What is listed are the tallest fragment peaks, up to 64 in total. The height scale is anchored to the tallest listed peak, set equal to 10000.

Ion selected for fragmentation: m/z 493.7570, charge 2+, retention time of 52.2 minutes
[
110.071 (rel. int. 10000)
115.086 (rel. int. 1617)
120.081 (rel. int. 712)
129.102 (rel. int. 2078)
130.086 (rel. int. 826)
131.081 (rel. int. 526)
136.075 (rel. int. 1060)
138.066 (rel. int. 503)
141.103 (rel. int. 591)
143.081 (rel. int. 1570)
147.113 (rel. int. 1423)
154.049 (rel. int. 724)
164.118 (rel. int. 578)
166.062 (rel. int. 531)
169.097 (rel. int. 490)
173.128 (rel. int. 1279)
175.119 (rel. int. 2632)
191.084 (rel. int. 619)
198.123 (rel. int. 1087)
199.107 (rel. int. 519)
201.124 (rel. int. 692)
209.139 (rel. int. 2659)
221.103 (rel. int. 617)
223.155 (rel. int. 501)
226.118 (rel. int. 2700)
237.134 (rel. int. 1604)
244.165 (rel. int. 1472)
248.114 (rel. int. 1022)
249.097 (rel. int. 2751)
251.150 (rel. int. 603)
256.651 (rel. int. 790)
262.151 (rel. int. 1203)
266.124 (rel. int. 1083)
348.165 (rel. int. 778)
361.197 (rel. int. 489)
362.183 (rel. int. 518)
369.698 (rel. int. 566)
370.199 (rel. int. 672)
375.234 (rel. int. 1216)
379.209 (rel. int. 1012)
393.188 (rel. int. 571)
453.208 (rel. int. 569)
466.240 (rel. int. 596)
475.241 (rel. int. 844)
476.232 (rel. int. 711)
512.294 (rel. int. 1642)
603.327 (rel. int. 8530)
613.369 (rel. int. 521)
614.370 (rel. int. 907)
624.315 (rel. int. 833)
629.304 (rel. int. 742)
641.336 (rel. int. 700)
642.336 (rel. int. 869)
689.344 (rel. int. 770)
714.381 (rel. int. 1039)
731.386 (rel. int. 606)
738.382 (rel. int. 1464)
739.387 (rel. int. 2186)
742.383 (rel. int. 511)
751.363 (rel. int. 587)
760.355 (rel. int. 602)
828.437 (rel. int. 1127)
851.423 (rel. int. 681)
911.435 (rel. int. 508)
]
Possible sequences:
1. ASPQPMISR	0.99
Modified residues: none
Precursor mass error: -2.1 ppm
Intensity explained: 20%
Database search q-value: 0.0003
From protein: SLAIN motif-containing protein 2 (Slain2, Q8CI08)
Residues: 377-385
Organism: Mus musculus
Order taken from the database: A1-S2, P5-M6
Identified fragments: 131.08 (a2), 175.12 (y1), 262.15 (y2), 375.23 (y3), 603.33 (y5), 731.39 (y6), 828.44 (y7)

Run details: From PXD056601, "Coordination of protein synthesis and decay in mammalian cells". This sample is of Mus musculus origin. The digest was prepared with trypsin. The fragmentation method was HCD, and the measurements were made on Orbitrap Exploris 480.